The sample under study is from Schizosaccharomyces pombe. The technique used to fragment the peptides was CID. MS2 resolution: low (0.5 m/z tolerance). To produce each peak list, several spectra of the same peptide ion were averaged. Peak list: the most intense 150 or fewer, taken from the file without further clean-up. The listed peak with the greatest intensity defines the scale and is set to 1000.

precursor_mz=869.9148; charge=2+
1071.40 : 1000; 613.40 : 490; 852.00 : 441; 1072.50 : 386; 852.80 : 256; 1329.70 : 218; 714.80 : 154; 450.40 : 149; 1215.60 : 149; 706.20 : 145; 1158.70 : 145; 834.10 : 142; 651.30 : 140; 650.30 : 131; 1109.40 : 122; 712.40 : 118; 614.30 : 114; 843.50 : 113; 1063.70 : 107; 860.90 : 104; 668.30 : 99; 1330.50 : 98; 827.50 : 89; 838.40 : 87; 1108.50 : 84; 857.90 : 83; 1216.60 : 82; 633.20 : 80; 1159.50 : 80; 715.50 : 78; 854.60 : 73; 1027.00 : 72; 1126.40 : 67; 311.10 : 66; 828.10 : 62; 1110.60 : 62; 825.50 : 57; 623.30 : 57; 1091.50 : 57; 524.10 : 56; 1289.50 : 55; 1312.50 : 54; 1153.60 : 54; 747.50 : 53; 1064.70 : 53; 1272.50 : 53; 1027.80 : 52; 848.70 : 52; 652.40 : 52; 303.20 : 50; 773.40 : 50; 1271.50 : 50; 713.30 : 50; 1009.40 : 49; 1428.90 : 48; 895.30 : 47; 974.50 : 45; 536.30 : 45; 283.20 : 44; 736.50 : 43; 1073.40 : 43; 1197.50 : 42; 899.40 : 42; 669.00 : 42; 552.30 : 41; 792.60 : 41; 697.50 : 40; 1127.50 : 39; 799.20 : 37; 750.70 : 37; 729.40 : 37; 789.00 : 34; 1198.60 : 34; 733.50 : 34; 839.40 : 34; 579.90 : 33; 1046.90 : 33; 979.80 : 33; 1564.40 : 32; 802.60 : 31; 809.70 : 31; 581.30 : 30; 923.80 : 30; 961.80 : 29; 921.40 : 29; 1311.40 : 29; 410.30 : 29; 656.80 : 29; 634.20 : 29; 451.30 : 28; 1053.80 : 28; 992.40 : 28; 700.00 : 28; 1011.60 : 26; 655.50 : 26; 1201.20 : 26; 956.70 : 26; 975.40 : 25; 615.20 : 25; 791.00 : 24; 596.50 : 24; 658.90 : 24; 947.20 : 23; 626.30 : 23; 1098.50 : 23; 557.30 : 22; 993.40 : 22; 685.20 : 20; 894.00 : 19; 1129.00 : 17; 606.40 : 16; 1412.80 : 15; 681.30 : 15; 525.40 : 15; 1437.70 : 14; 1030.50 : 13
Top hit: FYVNGSPFDVYFQR (confidence 99%)
Chemical formula: C84H111N19O22 | Monoisotopic mass: 1737.8151 Da | Matched intensity: 50% | Protein match: Small ribosomal subunit protein uS9m (mrps9, O14006) | Residues: 169-182 | Organism: Schizosaccharomyces pombe | Stretches of unproven order: F1-Y2, Q13-R14
Fragment assignments: y2 +QR (303.20), y3 +F (450.40), y4 +Y (613.40), y5 +V (712.40), y6 +D (827.50), y7 +F (974.50), y8 +P (1071.40), y8(2+) (536.30), y9 +S (1158.70), y9(2+) (579.90), y10 +G (1215.60), y11 +N (1329.70), y12(2+) +V (714.80), b3 +FYV (410.30), b5 +NG (581.30), b6 +S (668.30), b6-H2O (650.30), b6-NH3 (651.30), b7-H2O (747.50), b10-H2O (1108.50), a2 (283.20), parent-H2O(2+) (860.90), y3 isotope (451.30), y4 isotope (614.30), b6-NH3 isotope (652.40), y5 isotope (713.30), y7 isotope (975.40), y8 isotope (1072.50), y9 isotope (1159.50), y10 isotope (1216.60), y11 isotope (1330.50)